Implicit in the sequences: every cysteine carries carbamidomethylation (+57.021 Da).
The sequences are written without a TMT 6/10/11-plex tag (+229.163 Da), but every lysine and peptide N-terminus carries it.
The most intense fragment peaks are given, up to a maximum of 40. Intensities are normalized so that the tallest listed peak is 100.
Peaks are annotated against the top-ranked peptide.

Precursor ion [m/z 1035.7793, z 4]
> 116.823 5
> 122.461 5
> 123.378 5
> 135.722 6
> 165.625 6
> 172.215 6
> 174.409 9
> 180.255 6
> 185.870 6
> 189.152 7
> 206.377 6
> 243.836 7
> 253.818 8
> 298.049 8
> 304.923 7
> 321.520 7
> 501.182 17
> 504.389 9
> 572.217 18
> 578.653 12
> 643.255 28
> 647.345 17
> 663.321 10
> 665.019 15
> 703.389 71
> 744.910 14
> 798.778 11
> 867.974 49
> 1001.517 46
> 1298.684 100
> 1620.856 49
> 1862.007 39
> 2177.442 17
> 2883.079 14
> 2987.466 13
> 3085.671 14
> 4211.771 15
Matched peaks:
mz,ion
663.321,y6
1001.517,y9 +PLQ
1298.684,y12 +PLS
703.389,b10++
1620.856,b12 +TN
1862.007,b14 +LQ
744.910,b11-H2O++
Candidates, best first: {"QTIAHQQQQLTNLQMAAVTMGFGDPLSPLQSMAAQR": "about even, 60%"}

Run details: The sample material stems from Homo sapiens. Sample details: strain: hiPSC-derived retinal pigment epithelium (from IMR-90 fibroblast iPSCs); material: cells. Enzyme: trypsin. Analysis was carried out on Q Exactive. Note that fragments of known charge are reported as if singly charged.